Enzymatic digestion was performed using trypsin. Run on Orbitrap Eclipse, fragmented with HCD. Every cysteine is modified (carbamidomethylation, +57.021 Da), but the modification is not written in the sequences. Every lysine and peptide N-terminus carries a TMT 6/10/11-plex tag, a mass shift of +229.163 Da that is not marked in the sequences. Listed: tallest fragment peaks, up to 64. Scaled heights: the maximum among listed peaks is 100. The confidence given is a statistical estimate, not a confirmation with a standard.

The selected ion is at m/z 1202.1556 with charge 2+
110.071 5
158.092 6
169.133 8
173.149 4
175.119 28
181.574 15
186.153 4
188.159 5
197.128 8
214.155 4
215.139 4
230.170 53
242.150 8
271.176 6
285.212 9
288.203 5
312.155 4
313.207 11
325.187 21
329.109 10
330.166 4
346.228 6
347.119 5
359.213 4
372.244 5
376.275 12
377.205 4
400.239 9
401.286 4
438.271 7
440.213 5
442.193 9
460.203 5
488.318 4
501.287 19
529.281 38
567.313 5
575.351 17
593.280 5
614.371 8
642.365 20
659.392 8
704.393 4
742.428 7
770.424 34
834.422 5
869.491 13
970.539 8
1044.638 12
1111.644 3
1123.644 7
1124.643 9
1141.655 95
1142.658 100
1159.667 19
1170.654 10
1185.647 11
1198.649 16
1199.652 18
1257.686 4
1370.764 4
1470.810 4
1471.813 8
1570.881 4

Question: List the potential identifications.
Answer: M[+15.9949]SELQVTLDPVQLESSLLR
Assignment confidence: high
Not ruled out: none

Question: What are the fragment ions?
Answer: 158.092 [y1-NH3] | 175.119 [y1] | 230.170 [cleaved tag] | 271.176 [y2-NH3] | 288.203 [y2] | 312.155 [int(DPV)] | 325.187 [int(PVQ)] | 330.166 [int(SEL)] | 377.205 [b1] | 400.239 [b2-CH4SO] | 401.286 [y3] | 438.271 [int(PVQL)] | 440.213 [int(DPVQ)] | 488.318 [y4] | 529.281 [b3-CH4SO] | 567.313 [int(PVQLE)] | 575.351 [y5] | 593.280 [b3] | 642.365 [b4-CH4SO] | 704.393 [y6] | 770.424 [b5-CH4SO] | 834.422 [b5] | 869.491 [b6-CH4SO] | 970.539 [y17^2+] | 1123.644 [y10-H2O] | 1124.643 [y10-H2O 13C] | 1141.655 [y10] | 1142.658 [y10 13C] | 1198.649 [b9-CH4SO] | 1199.652 [b9-CH4SO 13C] | 1470.810 [y13]

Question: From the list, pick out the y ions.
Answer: y1, y2, y3, y4, y5, y6, y10, y13 and y17.